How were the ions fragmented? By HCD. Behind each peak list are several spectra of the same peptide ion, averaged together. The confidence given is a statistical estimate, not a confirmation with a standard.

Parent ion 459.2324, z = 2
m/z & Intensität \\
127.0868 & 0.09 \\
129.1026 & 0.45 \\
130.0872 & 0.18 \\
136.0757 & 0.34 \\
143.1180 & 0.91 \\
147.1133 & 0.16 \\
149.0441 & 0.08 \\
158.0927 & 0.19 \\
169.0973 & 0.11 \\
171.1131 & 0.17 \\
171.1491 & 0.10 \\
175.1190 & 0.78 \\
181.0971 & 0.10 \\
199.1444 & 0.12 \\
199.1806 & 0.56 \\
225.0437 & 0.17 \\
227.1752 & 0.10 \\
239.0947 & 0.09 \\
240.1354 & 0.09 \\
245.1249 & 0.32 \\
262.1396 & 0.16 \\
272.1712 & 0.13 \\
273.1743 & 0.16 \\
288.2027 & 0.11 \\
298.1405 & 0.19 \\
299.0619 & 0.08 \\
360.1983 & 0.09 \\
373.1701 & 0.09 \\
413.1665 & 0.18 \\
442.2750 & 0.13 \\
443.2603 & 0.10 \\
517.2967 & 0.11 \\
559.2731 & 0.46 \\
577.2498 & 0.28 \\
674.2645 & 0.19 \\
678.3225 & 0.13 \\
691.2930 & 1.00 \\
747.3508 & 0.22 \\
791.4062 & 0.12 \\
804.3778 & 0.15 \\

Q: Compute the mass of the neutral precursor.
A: Result 916.450 Da; calc: (m/z − 1.00728) × 2.

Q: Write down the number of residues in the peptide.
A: 9 residues long.

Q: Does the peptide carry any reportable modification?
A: No modification to report.

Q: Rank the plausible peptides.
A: GISTPAEDK, high, 99%

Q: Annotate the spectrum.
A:
a(2)	143.1180
y(5)	559.2731
y(1)-H2O	129.1026
y(7)	747.3508
int PAE	298.1405
y(1)-NH3	130.0872
int PAED	413.1665
b(2)	171.1131
y(2)	262.1396
y(1)	147.1133
b(3)-H2O	240.1354
y(3)-H2O	373.1701

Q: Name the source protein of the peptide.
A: Uncharacterized HTH-type transcriptional regulator YgbI (ygbI, P52598), residues 180 to 188.